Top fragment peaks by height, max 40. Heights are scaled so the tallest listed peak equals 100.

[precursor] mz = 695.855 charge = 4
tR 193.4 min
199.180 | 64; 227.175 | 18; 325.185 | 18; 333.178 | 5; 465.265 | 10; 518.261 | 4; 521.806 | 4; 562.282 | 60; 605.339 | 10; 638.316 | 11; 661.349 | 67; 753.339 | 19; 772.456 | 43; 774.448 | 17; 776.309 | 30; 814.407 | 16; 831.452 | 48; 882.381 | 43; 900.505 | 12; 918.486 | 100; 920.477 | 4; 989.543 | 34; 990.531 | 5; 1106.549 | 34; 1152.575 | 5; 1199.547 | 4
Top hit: IIGNATDEVKEIESQYASGLVTQGEK with an M+1 precursor (high); IIGTATEEVKEIESQYASGLVTQGEK (very low)
Modifications: none
Calculated mass: 2778.3923 Da
Bond coverage: 10 of 25
Observed mass: 2779.391 Da (M+1 peak)
Identified fragments (top candidate): 199.18 is a2, 227.18 is b2, 333.18 is y3, 562.28 is y5, 661.35 is y6, 774.45 is y7, 814.41 is b8, 831.45 is y8, 918.49 is y9, 989.54 is y10, 1152.58 is y11

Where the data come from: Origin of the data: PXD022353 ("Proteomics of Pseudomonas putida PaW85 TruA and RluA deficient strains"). Taxon: Pseudomonas putida KT2440. The peptides come from proteins digested with trypsin. Spectrometer: LTQ Orbitrap XL.